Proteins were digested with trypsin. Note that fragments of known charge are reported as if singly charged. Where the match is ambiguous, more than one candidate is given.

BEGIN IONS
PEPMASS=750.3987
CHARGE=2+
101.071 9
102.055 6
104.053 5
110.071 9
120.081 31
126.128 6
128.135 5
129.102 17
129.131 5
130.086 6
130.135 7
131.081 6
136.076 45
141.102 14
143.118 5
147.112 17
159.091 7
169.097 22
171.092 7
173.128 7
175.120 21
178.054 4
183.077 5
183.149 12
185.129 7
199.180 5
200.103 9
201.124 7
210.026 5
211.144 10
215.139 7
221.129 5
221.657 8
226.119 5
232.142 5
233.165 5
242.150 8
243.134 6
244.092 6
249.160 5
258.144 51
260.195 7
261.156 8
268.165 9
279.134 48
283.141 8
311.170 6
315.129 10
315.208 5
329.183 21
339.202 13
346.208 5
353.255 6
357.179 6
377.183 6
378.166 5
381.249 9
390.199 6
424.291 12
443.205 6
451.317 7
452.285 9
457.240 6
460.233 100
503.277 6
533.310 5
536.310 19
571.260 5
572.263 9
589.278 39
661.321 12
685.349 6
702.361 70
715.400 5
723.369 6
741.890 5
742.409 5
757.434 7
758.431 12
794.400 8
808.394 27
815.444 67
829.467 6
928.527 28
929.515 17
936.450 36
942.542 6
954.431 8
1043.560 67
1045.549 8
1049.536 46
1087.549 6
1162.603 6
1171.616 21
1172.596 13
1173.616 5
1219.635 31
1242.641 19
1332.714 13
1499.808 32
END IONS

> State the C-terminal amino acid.
R (arginine).

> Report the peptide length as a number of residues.
Length: 14 residues.

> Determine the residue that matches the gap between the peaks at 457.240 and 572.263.
That is a gap of 115.023, so it matches aspartate (D) (residue mass 115.027).

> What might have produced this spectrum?
SGLAQDLLLEPMGR
P(correct): 99%

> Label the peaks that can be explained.
460.233 -> y4, 702.361 -> y6, 815.444 -> y7, 1043.560 -> y9, 258.144 -> b3, 589.278 -> y5, 928.527 -> y8, 329.183 -> b4, 1171.616 -> y10, 175.120 -> y1, 1242.641 -> y11, 315.129 -> int AQD, 101.071 -> imm(Q), 572.263 -> b6, 242.150 -> int GLA, 685.349 -> b7, 443.205 -> y4-NH3, 357.179 -> int QDL, 102.055 -> imm(E), 311.170 -> b4-H2O, 457.240 -> b5, 741.890 -> prec-NH3(2+), 232.142 -> y2, 571.260 -> y5-H2O, 104.053 -> imm(M)

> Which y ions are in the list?
y1, y2, y4, y5, y6, y7, y8, y9, y10 and y11.

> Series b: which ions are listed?
b3, b4, b5, b6 and b7.

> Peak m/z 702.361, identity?
The ion observed at m/z 702.361 is y6. It represents the last 6 residues (LEPMGR), charge 1+.